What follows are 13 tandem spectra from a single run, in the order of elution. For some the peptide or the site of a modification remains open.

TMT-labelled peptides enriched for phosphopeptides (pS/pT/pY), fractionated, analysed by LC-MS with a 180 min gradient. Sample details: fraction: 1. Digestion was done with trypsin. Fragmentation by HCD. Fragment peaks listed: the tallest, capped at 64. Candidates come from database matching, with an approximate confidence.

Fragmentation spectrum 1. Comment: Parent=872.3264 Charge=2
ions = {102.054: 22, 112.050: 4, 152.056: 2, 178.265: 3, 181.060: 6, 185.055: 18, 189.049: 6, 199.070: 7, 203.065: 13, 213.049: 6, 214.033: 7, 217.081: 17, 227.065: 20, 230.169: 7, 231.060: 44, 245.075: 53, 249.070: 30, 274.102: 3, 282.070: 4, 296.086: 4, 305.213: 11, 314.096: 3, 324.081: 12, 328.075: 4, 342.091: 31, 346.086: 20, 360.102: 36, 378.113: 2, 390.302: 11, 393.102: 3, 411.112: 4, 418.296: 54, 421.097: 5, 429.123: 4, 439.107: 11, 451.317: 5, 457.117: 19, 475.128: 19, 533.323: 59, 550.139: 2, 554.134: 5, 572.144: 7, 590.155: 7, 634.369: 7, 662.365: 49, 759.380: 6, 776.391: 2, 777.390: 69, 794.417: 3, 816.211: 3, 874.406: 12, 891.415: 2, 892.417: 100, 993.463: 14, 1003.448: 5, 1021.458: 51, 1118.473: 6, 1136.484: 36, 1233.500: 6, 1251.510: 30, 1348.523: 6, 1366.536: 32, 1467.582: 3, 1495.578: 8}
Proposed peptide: (tmtpro)-LDEDDEDDDEDD [99%]
Modifications: a TMTpro tag on the N-terminus | Explained intensity: 80% | Precursor neutral mass: 1742.638 Da
Fragment ions: 892.42: b5, 777.39: b4, 533.32: b2, 418.30: b1, 245.08: int(DE), 1021.46: b6, 662.37: b3, 231.06: y2-H2O, 360.10: y3-H2O, 1136.48: b7, 1366.54: b9, 249.07: y2, 1251.51: b8, 102.05: immonium E, 346.09: int(DDD), 227.07: int(DE-H2O), 475.13: y4-H2O, 217.08: int(DE-CO), 993.46: a6, 874.41: b5-H2O, 390.30: a1, 305.21: whole tag, 1495.58: b10, 590.16: y5-H2O, 634.37: a3, 1118.47: b7-H2O, 1348.52: b9-H2O, 759.38: b4-H2O, 1233.50: b8-H2O, 1003.45: b6-H2O, 1467.58: a10, 378.11: y3

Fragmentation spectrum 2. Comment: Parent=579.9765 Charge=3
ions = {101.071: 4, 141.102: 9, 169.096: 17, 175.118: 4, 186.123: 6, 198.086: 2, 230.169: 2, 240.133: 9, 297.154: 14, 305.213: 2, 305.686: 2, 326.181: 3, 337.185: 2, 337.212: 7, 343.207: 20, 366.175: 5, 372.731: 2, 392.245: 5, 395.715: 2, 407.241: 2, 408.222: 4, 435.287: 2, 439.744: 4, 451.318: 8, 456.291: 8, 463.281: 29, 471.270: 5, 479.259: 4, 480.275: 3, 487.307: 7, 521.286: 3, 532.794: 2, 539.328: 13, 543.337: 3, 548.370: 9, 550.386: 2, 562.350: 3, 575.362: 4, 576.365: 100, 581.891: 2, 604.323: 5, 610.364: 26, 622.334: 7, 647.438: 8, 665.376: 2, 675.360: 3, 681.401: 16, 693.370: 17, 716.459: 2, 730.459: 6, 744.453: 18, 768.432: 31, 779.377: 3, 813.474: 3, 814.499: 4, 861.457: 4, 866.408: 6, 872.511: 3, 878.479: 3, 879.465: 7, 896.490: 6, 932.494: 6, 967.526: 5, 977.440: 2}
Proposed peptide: (tmtpro)-SALPAQSAAT(ph)LPAR [99%]
Modifications: a TMTpro tag on the N-terminus and phosphorylation on T10 | Explained intensity: 69% | Precursor neutral mass: 1736.908 Da
Fragment ions: 576.37: b3, 768.43: y8-H3PO4, 463.28: b2, 610.36: y6-H3PO4, 343.21: y3, 744.45: b5, 169.10: int(PA), 681.40: y7-H3PO4, 297.15: int(PAQ), 539.33: y5-H3PO4, 548.37: a3, 141.10: int(PA-CO), 456.29: y4, 896.49: y9-H3PO4, 866.41: y8, 392.25: b1, 967.53: y10-H3PO4, 101.07: immonium Q, 175.12: y1, 872.51: b6, 326.18: y3-NH3, 779.38: y7, 532.79: y11-H3PO4++, 435.29: a2, 716.46: a5, 977.44: y9-NH3, 305.21: whole tag, 305.69: y6-H3PO4++

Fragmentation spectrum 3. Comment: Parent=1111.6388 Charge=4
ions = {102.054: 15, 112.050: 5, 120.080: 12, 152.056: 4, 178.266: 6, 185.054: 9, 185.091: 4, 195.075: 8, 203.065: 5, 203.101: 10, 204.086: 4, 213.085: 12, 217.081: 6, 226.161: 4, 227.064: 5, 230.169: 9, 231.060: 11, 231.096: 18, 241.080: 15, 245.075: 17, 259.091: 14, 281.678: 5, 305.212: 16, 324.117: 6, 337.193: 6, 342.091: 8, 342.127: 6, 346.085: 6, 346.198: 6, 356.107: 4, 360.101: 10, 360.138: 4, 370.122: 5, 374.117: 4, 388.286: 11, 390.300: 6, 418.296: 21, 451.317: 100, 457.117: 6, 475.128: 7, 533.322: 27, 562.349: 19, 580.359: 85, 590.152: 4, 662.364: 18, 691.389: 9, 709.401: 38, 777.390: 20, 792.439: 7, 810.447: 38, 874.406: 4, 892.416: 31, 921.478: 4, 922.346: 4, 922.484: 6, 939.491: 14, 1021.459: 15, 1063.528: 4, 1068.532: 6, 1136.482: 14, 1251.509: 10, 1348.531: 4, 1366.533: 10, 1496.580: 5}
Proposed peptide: (tmtpro)-LDEDDEDDDEDDEDDEDDDDDDFDEEET(ph)EEK(tmtpro) at M+1 [90%]
Modifications: a TMTpro tag on the N-terminus, phosphorylation on T28 and a TMTpro tag on K31 | Explained intensity: 77% | Precursor neutral mass: 4442.526 Da (M+1 peak)
Fragment ions: 451.32: y1, 580.36: y2, 709.40: y3, 892.42: b5, 533.32: b2, 418.30: b1, 777.39: b4, 562.35: y2-H2O, 231.10: int(EE-CO), 662.36: b3, 245.08: int(DE), 305.21: whole tag, 102.05: immonium E, 1021.46: b6, 241.08: int(EE-H2O), 1136.48: b7, 259.09: int(EE), 120.08: immonium F, 231.06: int(DD), 1366.53: b9, 360.10: int(DED), 1251.51: b8, 691.39: y3-H2O, 342.09: int(DED-H2O), 475.13: int(DEDD), 792.44: y4-H3PO4, 390.30: a1, 346.09: int(DDD), 217.08: int(DE-CO), 922.48: y5-H3PO4 13C, 346.20: y3-H2O++, 281.68: y2-H2O++, 203.07: int(DD-CO), 227.06: int(DE-H2O), 374.12: int(DEE), 356.11: int(DEE-H2O), 921.48: y5-H3PO4, 1348.53: b9-H2O, 874.41: b5-H2O, 226.16: y1++

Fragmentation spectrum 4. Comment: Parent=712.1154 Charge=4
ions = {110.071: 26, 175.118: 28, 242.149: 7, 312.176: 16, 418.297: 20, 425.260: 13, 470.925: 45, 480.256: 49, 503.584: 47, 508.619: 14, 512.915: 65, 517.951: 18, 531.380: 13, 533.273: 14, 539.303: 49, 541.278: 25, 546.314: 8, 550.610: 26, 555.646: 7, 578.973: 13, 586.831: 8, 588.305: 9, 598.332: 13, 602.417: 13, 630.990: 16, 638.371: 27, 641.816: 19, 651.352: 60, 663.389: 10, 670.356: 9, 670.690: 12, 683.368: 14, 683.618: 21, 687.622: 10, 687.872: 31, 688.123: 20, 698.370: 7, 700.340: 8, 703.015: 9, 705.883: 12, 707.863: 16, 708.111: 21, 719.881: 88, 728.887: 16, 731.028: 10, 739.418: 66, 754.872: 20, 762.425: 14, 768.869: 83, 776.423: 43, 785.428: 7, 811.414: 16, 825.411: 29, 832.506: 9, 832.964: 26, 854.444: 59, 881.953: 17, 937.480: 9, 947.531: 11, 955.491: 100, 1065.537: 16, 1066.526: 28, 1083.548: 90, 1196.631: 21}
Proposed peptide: (tmtpro)-ILATEDRS(ph)EHLIQTDTVNLHR [98%]
Modifications: a TMTpro tag on the N-terminus and phosphorylation on S8 | Explained intensity: 71% | Precursor neutral mass: 2844.432 Da
Fragment ions: 955.49: y8, 1083.55: y9, 719.88: b10-H3PO4++, 768.87: b10++, 739.42: y6, 512.92: b10+++, 651.35: b9-H3PO4++, 854.44: y7, 539.30: y4, 776.42: b11-H3PO4++, 825.41: b11++, 175.12: y1, 1066.53: y9-NH3, 638.37: y5, 550.61: b11+++, 832.96: b12-H3PO4++, 110.07: immonium H, 1196.63: y10, 708.11: precursor-NH3++++ 13C, 418.30: b1, 881.95: b12++, 312.18: y2, 1065.54: y9-H2O, 630.99: b13+++, 707.86: precursor-NH3++++, 533.27: y9-H2O++, 531.38: b2, 425.26: y3, 602.42: b3, 947.53: b6, 687.62: precursor-H3PO4++++, 832.51: b5, 588.31: b12+++, 703.02: b15+++, 937.48: y8-H2O, 586.83: b8-H3PO4++, 700.34: b9++, 242.15: int(IQ)

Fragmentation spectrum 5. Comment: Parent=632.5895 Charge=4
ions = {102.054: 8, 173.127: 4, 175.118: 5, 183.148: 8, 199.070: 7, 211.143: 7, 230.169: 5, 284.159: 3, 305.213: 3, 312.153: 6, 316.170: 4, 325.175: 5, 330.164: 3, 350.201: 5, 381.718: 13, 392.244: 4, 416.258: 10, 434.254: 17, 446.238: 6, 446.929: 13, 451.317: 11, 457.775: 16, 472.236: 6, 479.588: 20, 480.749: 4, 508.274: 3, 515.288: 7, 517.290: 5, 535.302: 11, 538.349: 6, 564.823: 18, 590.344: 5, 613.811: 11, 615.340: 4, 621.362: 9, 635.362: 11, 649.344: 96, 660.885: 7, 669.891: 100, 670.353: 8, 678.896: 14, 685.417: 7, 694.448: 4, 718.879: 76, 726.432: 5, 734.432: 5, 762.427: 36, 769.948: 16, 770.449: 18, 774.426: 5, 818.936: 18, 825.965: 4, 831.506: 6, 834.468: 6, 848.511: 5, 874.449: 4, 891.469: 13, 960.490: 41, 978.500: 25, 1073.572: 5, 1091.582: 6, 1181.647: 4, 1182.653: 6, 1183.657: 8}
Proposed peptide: (tmtpro)-ETNLESLPLVDT(ph)HSK(tmtpro)R [99%]
Modifications: a TMTpro tag on the N-terminus, phosphorylation on T12 and a TMTpro tag on K15 | Explained intensity: 78% | Precursor neutral mass: 2526.329 Da
Fragment ions: 669.89: y9-H3PO4++, 649.34: b3, 718.88: y9++, 960.49: b6-H2O, 762.43: b4, 978.50: b6, 479.59: y9+++, 564.82: y7-H3PO4++, 770.45: y11-H3PO4++ 13C, 818.94: y11++, 434.25: b1, 457.78: y5-H3PO4++, 769.95: y11-H3PO4++, 891.47: b5, 613.81: y7++, 535.30: b2, 416.26: y4++, 621.36: y8-H3PO4++, 102.05: immonium E, 670.35: y8++, 183.15: int(LP-CO), 515.29: y6-H3PO4++, 211.14: int(LP), 312.15: int(LES-H2O), 1091.58: b7, 831.51: y4, 834.47: y12-H3PO4++, 726.43: y10-H3PO4++, 1073.57: b7-H2O, 175.12: y1, 734.43: a4, 874.45: b5-NH3, 694.45: y3, 305.21: whole tag, 330.16: int(LES)

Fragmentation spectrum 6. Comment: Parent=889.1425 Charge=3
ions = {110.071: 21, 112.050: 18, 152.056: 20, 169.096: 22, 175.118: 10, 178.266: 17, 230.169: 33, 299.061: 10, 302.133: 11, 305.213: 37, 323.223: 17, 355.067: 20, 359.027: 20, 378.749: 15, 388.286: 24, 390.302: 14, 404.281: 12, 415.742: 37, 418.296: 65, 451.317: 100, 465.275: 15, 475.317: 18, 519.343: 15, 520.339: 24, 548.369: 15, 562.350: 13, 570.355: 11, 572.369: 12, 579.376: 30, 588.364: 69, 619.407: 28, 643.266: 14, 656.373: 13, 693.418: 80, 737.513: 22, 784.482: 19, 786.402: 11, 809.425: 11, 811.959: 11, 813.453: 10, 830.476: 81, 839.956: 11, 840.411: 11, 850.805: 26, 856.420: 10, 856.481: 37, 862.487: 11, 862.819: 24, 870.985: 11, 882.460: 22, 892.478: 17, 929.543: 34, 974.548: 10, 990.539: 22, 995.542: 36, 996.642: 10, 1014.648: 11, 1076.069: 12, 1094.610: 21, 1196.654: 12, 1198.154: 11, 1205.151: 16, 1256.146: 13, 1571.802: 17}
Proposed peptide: (tmtpro)-ITS(ph)PVLVGEENNVVHNQK(tmtpro) [99%]
Modifications: a TMTpro tag on the N-terminus, phosphorylation on S3 and a TMTpro tag on K18 | Explained intensity: 57% | Precursor neutral mass: 2664.406 Da
Fragment ions: 451.32: y1, 830.48: y4, 693.42: y3, 588.36: b3-H3PO4, 418.30: b1, 305.21: whole tag, 856.48: precursor-H3PO4+++, 415.74: y4++, 995.54: b6, 929.54: y5, 579.38: y2, 882.46: b5, 990.54: y15++, 1094.61: b7, 110.07: immonium H, 784.48: b5-H3PO4, 1571.80: y11, 892.48: y13++, 519.34: b2, 465.28: y5++, 390.30: a1, 562.35: y2-NH3, 786.40: y11++, 996.64: b7-H3PO4, 813.45: y4-NH3

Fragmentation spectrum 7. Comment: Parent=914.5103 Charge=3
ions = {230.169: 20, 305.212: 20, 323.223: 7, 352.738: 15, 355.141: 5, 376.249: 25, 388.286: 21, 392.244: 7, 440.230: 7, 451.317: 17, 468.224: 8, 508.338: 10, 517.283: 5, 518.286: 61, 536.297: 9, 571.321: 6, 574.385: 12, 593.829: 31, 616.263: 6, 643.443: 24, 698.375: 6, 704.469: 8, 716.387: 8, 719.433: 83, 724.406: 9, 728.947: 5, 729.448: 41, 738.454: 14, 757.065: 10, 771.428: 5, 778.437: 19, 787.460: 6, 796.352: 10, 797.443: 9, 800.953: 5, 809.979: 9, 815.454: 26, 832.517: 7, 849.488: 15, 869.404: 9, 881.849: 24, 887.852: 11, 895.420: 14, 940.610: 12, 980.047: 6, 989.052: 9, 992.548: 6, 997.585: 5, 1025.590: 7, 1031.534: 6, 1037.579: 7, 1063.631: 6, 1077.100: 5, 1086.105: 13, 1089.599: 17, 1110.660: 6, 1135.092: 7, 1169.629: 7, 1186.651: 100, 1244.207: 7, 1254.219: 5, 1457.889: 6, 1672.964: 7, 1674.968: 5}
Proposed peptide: (tmtpro)-SGS(ph)PTVPIK(tmtpro)PPC(cam)IPNGK(tmtpro) [98%]
Modifications: a TMTpro tag on the N-terminus, phosphorylation on S3, a TMTpro tag on K9, carbamidomethylation on C12 and a TMTpro tag on K17 | Explained intensity: 64% | Precursor neutral mass: 2740.509 Da
Fragment ions: 1186.65: y8, 719.43: y4, 518.29: b3-H3PO4, 729.45: b9-H3PO4++, 593.83: y8++, 815.45: b6-H3PO4, 643.44: int(PIK(tmtpro)), 881.85: precursor-H3PO4+++, 305.21: whole tag, 778.44: b9++, 451.32: y1, 1089.60: y7, 895.42: b6-H2O, 940.61: int(PTVPIK(tmtpro)), 796.35: b5-H2O, 508.34: y2, 809.98: y9++, 716.39: b5-H3PO4, 468.22: int(PPC(cam)I), 392.24: b1, 832.52: y5, 1025.59: b8-H3PO4, 1169.63: y8-NH3, 1063.63: y14++, 992.55: y6, 616.26: b3, 1457.89: b9-H3PO4, 355.14: int(PPC(cam))

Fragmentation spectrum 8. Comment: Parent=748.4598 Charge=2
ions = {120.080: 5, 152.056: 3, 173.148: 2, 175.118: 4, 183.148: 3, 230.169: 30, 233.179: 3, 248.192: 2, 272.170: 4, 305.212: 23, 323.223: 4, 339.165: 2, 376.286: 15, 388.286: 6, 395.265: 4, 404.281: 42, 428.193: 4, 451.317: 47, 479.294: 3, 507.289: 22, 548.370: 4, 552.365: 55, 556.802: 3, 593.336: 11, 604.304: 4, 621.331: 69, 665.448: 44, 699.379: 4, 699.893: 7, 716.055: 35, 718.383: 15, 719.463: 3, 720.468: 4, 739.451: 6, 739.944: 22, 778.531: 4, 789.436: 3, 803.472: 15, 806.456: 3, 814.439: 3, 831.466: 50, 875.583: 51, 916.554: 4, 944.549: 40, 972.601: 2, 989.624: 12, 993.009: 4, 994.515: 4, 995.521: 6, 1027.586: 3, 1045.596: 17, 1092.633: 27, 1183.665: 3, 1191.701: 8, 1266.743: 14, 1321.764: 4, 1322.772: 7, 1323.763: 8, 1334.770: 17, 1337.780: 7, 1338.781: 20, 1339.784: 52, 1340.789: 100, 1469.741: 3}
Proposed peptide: (tmtpro)-VCNPIITK(tmtpro) [99%]
Modifications: a TMTpro tag on the N-terminus and a TMTpro tag on K8 | Explained intensity: 61% | Precursor neutral mass: 1494.905 Da
Fragment ions: 621.33: b3, 552.37: y2, 875.58: y5, 831.47: b5, 451.32: y1, 665.45: y3, 404.28: b1, 944.55: b6, 1092.63: y7, 305.21: whole tag, 507.29: b2, 739.94: precursor-NH3++, 1045.60: b7, 718.38: b4, 803.47: a5, 376.29: a1, 989.62: y6, 593.34: a3, 739.45: precursor-H2O++, 778.53: y4, 428.19: int(CNPI), 916.55: a6, 604.30: b3-NH3, 1027.59: b7-H2O, 479.29: a2, 814.44: b5-NH3, 972.60: y6-NH3

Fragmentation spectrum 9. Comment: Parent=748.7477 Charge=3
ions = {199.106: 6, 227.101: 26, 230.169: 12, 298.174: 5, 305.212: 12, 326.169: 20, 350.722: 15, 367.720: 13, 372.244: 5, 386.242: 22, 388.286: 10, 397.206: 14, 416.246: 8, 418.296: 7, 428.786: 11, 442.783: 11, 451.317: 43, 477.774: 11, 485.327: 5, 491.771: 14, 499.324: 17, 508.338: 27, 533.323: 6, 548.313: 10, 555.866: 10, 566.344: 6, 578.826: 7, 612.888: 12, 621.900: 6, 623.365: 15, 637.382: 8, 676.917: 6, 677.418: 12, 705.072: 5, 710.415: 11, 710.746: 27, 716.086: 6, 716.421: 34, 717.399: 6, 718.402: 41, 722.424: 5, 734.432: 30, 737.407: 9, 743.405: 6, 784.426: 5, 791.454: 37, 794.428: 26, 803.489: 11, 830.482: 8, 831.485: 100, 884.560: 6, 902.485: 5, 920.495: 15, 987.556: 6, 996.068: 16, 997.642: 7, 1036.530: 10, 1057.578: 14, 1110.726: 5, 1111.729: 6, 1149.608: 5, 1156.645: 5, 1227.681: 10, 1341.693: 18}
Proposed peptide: (tmtpro)-RGIS(ph)ALLLNQGNGDK(tmtpro) [98%]
Modifications: a TMTpro tag on the N-terminus, phosphorylation on S4 and a TMTpro tag on K15 | Explained intensity: 30% | Precursor neutral mass: 2243.221 Da
Fragment ions: 451.32: y1, 794.43: y5, 386.24: b5-H3PO4++, 499.32: b7-H3PO4++, 623.37: y3, 350.72: b4-H3PO4++, 491.77: b6++, 612.89: b9-H3PO4++, 305.21: whole tag, 442.78: b6-H3PO4++, 555.87: b8-H3PO4++, 1036.53: y7, 548.31: b7++, 737.41: y4, 997.64: b7-H3PO4, 676.92: b10-H3PO4++, 884.56: b6-H3PO4, 566.34: y2, 716.09: precursor-H3PO4+++, 1111.73: b8-H3PO4 13C, 1149.61: y8, 1110.73: b8-H3PO4

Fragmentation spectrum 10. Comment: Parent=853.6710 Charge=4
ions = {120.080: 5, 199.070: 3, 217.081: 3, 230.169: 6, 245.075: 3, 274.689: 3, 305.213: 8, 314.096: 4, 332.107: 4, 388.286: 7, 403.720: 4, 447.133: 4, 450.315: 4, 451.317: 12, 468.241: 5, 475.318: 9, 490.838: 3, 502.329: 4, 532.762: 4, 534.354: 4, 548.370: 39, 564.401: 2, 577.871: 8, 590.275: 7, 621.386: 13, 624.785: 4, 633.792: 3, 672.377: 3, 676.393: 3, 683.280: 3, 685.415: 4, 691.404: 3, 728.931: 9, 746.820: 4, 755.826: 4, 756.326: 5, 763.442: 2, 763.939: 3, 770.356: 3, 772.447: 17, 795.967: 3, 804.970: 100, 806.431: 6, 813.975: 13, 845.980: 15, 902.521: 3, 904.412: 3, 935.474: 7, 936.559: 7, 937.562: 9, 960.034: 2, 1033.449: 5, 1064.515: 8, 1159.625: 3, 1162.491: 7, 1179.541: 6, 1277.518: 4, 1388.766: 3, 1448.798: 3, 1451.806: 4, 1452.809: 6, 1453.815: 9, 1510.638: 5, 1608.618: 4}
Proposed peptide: (tmtpro)-GLFS(ph)DEEDSEDLFSSQSSSK(tmtpro)PK(tmtpro) [95%]
Modifications: a TMTpro tag on the N-terminus, phosphorylation on S4, a TMTpro tag on K20 and a TMTpro tag on K22 | Explained intensity: 50% | Precursor neutral mass: 3410.655 Da
Fragment ions: 548.37: y2, 772.45: y9++, 845.98: y10++, 621.39: y6++, 451.32: y1, 728.93: y8++, 475.32: b2, 1064.52: b7-H3PO4, 305.21: whole tag, 577.87: y5++, 935.47: b6-H3PO4, 1162.49: b7, 806.43: b5-H3PO4, 1179.54: b8-H3PO4, 1033.45: b6, 120.08: immonium F, 1510.64: b11-H3PO4, 685.42: y7++, 332.11: int(EDS), 314.10: int(EDS-H2O), 1277.52: b8, 447.13: int(DSED), 534.35: y4++, 1608.62: b11, 274.69: y2++, 691.40: b4-H3PO4, 217.08: int(SE), 245.08: int(DE), 199.07: int(SE-H2O), 902.52: y11++, 490.84: y3++, 763.94: y9-NH3++, 904.41: b5, 960.03: y12++, 763.44: y9-H2O++

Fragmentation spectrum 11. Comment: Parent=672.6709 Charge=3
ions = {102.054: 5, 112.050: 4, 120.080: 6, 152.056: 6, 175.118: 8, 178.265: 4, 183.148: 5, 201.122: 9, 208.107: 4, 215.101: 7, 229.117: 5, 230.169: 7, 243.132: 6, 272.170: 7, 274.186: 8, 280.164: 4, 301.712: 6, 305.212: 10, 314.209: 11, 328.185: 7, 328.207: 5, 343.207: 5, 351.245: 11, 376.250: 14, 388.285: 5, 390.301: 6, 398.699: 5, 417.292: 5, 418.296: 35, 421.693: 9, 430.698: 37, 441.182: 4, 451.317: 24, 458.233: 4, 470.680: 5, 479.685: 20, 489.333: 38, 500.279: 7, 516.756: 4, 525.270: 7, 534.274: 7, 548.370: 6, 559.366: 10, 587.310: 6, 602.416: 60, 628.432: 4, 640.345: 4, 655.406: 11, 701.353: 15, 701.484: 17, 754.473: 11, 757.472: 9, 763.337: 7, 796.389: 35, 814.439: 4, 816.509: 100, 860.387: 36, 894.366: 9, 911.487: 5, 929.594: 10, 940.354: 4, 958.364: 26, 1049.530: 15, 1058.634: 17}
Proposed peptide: (tmtpro)-AILVDLEPGTM(ox)DS(ph)VR [99%]
Modifications: a TMTpro tag on the N-terminus, oxidation on M11 and phosphorylation on S13 | Explained intensity: 59% | Precursor neutral mass: 2014.991 Da
Fragment ions: 816.51: b5, 602.42: b3, 489.33: b2, 430.70: y8-H3PO4++, 860.39: y8-H3PO4, 958.36: y8, 479.69: y8++, 1058.63: b7, 701.48: b4, 376.25: b1, 929.59: b6, 305.21: whole tag, 201.12: int(DL-CO), 894.37: y8-CH4SO, 175.12: y1, 274.19: y2, 763.34: y7-H3PO4, 215.10: int(VD), 328.19: int(LVD), 243.13: int(LE), 229.12: int(DL), 343.21: y3-H3PO4, 102.05: immonium E, 470.68: y8-H2O++, 458.23: y4-H3PO4, 441.18: y3, 940.35: y8-H2O

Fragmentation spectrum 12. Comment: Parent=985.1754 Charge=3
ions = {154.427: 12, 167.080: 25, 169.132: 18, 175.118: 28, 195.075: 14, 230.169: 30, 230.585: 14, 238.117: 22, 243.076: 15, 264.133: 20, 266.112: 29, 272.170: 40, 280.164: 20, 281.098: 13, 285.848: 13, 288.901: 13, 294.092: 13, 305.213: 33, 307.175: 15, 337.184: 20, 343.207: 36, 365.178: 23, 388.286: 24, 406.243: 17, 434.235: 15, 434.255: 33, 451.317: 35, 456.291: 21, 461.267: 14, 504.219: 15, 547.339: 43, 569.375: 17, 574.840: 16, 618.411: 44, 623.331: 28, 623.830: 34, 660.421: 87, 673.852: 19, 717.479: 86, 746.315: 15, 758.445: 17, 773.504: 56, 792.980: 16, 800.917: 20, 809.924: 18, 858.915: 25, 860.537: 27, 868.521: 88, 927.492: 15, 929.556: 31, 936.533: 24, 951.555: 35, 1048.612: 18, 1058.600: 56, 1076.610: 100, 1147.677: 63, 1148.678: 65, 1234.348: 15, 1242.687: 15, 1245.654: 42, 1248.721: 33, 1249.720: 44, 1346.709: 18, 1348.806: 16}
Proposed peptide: (tmtpro)-ELILSSEPS(ph)PAVTPVT(ph)PTTLIAPR [95%]
Modifications: a TMTpro tag on the N-terminus, phosphorylation on S9 and phosphorylation on T16 | Explained intensity: 60% | Precursor neutral mass: 2952.504 Da
Fragment ions: 1076.61: b7, 868.52: y8, 660.42: b3, 1148.68: y11-H3PO4 13C, 1147.68: y11-H3PO4, 1058.60: b7-H2O, 773.50: b4, 1249.72: y12-H3PO4 13C, 547.34: b2, 1245.65: y11, 272.17: y2, 343.21: y3, 951.56: y9-H3PO4, 623.83: y11++ 13C, 1248.72: y12-H3PO4, 434.26: b1, 305.21: whole tag, 929.56: b6-H2O, 175.12: y1, 623.33: y11++, 860.54: b5, 456.29: y4, 673.85: y12++, 1346.71: y12, 1048.61: a7, 569.38: y5, 758.45: y15-H3PO4++, 1242.69: b9-H3PO4

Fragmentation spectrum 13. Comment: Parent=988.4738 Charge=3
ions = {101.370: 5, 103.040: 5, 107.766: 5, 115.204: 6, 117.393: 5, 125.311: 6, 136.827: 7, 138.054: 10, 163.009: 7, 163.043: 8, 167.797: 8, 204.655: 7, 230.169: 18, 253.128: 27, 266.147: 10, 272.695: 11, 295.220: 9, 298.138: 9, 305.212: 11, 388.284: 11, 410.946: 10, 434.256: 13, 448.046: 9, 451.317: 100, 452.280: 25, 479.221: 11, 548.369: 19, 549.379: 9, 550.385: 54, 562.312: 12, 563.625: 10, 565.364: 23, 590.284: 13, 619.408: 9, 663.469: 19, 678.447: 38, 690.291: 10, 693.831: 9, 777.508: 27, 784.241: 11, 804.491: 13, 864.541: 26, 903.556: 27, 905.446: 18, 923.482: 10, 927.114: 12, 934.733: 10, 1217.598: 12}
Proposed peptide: (tmtpro)-FIIGS(ph)VSEDNS(ph)EDEISNLVK(tmtpro) [60%]; or (tmtpro)-FIIGS(ph)VS(ph)EDNSEDEISNLVK(tmtpro) [25%]; or (tmtpro)-FIIGSVS(ph)EDNS(ph)EDEISNLVK(tmtpro) [10%]
The site of the modification is ambiguous.
Precursor neutral mass: 2962.400 Da
Fragment ions under the best match: 451.32: y1, 550.39: y2, 678.45: b3, 777.51: y4, 903.56: b6-H3PO4, 864.54: y5, 452.28: b1, 565.36: b2, 663.47: y3, 804.49: b5-H3PO4, 1217.60: b8, 305.21: whole tag